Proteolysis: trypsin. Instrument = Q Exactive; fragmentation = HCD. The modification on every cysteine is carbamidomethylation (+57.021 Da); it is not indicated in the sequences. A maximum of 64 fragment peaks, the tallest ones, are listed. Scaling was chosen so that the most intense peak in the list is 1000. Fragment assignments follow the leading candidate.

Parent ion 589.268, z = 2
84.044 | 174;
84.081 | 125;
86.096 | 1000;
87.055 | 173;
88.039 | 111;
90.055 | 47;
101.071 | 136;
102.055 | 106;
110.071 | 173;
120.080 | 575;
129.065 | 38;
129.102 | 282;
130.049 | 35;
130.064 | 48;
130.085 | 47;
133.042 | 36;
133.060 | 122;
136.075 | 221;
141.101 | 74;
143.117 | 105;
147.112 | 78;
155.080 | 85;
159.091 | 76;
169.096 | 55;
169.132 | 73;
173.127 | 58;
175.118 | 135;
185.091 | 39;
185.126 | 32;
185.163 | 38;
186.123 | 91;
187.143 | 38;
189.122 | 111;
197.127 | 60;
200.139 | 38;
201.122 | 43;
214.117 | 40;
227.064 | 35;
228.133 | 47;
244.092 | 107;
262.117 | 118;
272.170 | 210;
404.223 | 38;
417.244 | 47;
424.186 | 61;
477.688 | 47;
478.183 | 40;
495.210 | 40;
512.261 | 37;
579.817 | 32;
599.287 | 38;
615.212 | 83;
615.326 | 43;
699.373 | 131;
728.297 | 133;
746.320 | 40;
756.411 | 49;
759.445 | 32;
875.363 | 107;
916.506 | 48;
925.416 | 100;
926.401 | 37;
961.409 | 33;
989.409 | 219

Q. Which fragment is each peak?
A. y1 +A = 90.06, y2 +V = 189.12, b2 +DQ = 244.09, b5 +M(ox)SH = 615.21, b6 +L = 728.30, b7 +F = 875.36, b8 +N = 989.41, b8++ = 495.21, b2-NH3 = 227.06, b8-CH4SO = 925.42, a1 = 88.04, a8 = 961.41, int NV-CO = 186.12, int NV = 214.12, int FN = 262.12, int HLFN = 512.26, imm Q-NH3 = 84.04, imm L/I = 86.10, imm N = 87.06, imm Q = 101.07, imm H = 110.07, imm F = 120.08

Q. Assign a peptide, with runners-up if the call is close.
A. DQM(ox)SHLFNVA
Reliability: secure